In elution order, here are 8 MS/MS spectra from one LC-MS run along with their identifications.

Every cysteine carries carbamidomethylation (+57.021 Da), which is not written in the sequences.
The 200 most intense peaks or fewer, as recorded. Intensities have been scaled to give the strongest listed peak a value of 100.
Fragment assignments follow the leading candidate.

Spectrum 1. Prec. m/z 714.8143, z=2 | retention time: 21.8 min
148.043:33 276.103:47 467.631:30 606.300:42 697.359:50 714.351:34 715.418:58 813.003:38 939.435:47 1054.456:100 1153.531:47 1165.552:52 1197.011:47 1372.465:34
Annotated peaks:
- 606.300: y5
- 939.435: y8
- 1054.456: y9
- 1153.531: y10
- 276.103: b3
Putative peptide: GAM(+15.99)VDTMTPGYNR, probability 90%
Modifications: oxidation on M3
Theoretical neutral mass: 1427.6173 Da

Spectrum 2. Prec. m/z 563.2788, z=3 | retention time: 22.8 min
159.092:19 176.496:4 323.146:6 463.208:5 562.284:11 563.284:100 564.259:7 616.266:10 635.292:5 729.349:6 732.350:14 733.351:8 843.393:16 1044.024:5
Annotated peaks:
- 635.292: y6
- 732.350: y7
- 616.266: b5
- 729.349: b6
- 843.393: b7
- 733.351: y7 13C
Putative peptide: RNSEEINLPGTENSK, probability 90%
Modifications: none
Theoretical neutral mass: 1686.8173 Da

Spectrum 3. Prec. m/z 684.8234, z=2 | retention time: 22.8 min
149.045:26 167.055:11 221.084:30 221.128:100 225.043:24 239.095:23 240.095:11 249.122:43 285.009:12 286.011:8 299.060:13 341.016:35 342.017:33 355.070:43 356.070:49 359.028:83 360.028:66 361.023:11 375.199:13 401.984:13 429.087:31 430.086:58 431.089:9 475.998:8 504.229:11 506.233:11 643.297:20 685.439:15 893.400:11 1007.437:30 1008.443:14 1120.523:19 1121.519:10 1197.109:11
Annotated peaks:
- 375.199: y3
- 506.233: y4
- 643.297: y5
- 893.400: y7
- 1007.437: y8
- 504.229: y8^2
- 1120.523: y9
- 249.122: b2
- 221.128: a2
- 1008.443: y8 13C
- 1121.519: y9 13C
Putative peptide: TFINSYHMNNK, probability 99%
Modifications: none
Theoretical neutral mass: 1367.6292 Da

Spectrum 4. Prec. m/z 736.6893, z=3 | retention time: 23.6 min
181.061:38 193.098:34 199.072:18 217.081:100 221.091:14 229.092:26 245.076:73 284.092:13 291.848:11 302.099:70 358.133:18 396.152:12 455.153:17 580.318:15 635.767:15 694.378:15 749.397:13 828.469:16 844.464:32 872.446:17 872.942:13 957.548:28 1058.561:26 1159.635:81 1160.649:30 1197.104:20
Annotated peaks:
- 844.464: y7
- 957.548: y8
- 1159.635: y10
- 580.318: y10^2
- 872.446: y15^2
- 245.076: b2
- 302.099: b3
- 749.397: y13-18^2
- 284.092: b3-18
- 217.081: a2
- 193.098: internal-GY-28
- 221.091: internal-GY
- 229.092: internal-NN
- 358.133: internal-NNE
- 872.942: y15^2 13C
Putative peptide: DEGYNNENITTLNNKNNLK, probability 90%
Modifications: none
Theoretical neutral mass: 2207.0455 Da

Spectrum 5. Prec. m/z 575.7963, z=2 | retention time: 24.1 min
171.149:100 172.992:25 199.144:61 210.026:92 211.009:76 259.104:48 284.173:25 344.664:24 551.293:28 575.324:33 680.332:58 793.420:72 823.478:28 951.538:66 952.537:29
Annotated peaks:
- 551.293: y4
- 680.332: y5
- 793.420: y6
- 259.104: b3
Putative peptide: SGNVIEVYNR, probability 90%
Modifications: none
Theoretical neutral mass: 1149.5778 Da

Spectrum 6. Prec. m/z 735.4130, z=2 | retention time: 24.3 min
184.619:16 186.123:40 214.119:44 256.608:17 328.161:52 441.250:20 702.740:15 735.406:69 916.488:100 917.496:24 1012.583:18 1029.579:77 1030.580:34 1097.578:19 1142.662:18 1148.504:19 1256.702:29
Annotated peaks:
- 916.488: y8
- 1029.579: y9
- 1142.662: y10
- 1256.702: y11
- 214.119: b2
- 328.161: b3
- 441.250: b4
- 186.123: a2
- 917.496: y8 13C
- 1030.580: y9 13C
Putative peptide: NVNILGTNNNIKR, probability 90%
Modifications: none
Theoretical neutral mass: 1468.8110 Da

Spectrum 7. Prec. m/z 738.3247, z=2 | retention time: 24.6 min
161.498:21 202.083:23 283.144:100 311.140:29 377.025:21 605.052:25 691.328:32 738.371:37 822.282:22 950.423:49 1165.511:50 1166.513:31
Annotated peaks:
- 691.328: y6
- 950.423: y8
- 1165.511: y10
- 311.140: b2
- 283.144: a2
- 202.083: internal-SN
- 1166.513: y10 13C
Putative peptide: YFSQCVDSNLDK, probability 90%
Modifications: only the fixed ones
Theoretical neutral mass: 1474.6398 Da

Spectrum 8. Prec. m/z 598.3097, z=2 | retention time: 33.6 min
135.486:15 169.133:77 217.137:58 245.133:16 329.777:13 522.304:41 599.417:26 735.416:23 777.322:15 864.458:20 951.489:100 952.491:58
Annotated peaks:
- 522.304: y4
- 735.416: y6
- 864.458: y7
- 951.489: y8
- 245.133: b2
- 217.137: a2
- 952.491: y8 13C
Putative peptide: LMSENVSLFR, probability 90%
Modifications: none
Theoretical neutral mass: 1194.6067 Da

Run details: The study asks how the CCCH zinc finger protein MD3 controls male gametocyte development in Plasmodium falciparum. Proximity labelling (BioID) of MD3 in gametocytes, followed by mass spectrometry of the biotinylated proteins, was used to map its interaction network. Conditions of this sample: organism: Plasmodium falciparum. Protein digestion was performed with trypsin. Fragmented using HCD.